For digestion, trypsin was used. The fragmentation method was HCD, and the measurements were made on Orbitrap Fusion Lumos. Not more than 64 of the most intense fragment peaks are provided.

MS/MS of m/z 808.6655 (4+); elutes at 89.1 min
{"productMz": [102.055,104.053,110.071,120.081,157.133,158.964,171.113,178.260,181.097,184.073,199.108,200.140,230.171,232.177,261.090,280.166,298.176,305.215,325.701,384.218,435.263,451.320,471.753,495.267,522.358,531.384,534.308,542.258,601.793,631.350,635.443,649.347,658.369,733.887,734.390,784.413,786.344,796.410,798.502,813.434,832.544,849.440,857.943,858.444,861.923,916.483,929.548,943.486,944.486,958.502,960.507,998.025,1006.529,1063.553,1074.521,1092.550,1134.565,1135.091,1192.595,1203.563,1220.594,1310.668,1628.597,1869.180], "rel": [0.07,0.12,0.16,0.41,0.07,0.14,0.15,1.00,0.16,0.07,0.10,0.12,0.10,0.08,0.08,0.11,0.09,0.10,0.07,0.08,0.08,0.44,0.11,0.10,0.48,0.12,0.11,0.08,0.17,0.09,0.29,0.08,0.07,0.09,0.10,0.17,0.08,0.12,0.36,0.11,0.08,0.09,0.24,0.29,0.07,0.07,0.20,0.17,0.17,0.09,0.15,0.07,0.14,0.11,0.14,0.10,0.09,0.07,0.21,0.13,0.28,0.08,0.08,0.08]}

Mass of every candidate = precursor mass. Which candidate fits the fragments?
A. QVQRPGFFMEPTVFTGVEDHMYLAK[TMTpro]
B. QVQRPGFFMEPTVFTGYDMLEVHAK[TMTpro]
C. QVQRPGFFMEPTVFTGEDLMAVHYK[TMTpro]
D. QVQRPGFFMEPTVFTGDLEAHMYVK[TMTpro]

Answer A: QVQRPGFFMEPTVFTGVEDHMYLAK[TMTpro]. Compare the matched b and y ions: 13 for A, 9 for B, 8 for C and 8 for D.

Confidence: firm, 99%
What each peak is: 451.320 y1; 522.358 y2; 635.443 y3; 798.502 y4; 929.548 y5; 1310.668 y8; 733.887 y10 2+; 784.413 y11 2+; 857.943 y12 2+; 1006.529 y15 2+; 813.434 b7; 960.507 b8; 1220.594 b10; 849.440 y12-NH3 2+; 998.025 y15-NH3 2+; 495.267 b4-NH3; 649.347 b6-NH3; 796.410 b7-NH3; 943.486 b8-NH3; 471.753 b8-H2O 2+; 1074.521 b9-NH3; 1203.563 b10-NH3; 601.793 b10-H2O 2+; 200.140 a2; 1192.595 a10; 171.113 int. PT-CO; 181.097 int. PT-H2O; 199.108 int. PT; 261.090 int. ME; 280.166 int. PTV-H2O; 298.176 int. PTV; 102.055 E immonium; 104.053 M immonium; 110.071 H immonium; 120.081 F immonium; 305.215 cleaved tag; 734.390 y10 2+ isotope; 858.444 y12 2+ isotope; 944.486 b8-NH3 isotope